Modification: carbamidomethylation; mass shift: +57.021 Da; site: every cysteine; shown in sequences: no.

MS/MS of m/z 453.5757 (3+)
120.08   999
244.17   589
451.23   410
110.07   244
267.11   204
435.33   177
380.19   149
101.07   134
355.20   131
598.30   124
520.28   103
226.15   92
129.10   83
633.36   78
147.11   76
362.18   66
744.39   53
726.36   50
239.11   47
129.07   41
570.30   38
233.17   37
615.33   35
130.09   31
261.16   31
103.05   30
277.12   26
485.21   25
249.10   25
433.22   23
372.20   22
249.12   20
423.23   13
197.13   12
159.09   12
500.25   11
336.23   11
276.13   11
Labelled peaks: y1+ +K 147.11, y2+ +P 244.17, y4+ +FE 520.28, y5+ +L 633.36, b2+ +HE 267.11, b3+ +I 380.19, b4+ +A 451.23, b5+ +F 598.30, b6+ +Q 726.36, y1-H2O+ 129.10, y1-NH3+ 130.09, y2-H2O+ 226.15, y3-H2O+ 355.20, y6-NH3+ 744.39, b2-H2O+ 249.10, b3-H2O+ 362.18, b4-H2O+ 433.22, a2+ 239.11, a4+ 423.23, a5+ 570.30, internal LF-CO 233.17, internal FE-CO 249.12, internal LF 261.16, internal FQ 276.13, internal FE 277.12, imm Q 101.07, imm H 110.07, imm F 120.08
Sequence: HEIAFQLFEPK
Chance of being right: 99%
Mods: none | Formula: C65H95N15O17 | Calculated mass: 1357.7030 Da | Error: +1.6 ppm | Backbone bonds with an ion: 8 of 10 | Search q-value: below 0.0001

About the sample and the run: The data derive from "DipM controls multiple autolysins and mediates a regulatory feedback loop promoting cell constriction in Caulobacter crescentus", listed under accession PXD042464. The sample material stems from Caulobacter vibrioides. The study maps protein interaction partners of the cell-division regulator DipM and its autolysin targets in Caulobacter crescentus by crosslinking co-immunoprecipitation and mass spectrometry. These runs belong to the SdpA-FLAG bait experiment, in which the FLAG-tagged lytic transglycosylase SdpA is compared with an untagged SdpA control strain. Conditions of this sample: strain: NA1000 derivative; material: cells; extract: anti-FLAG co-immunoprecipitation after formaldehyde crosslinking. The digestion used trypsin. Recorded with HCD fragmentation (instrument: Q Exactive Plus).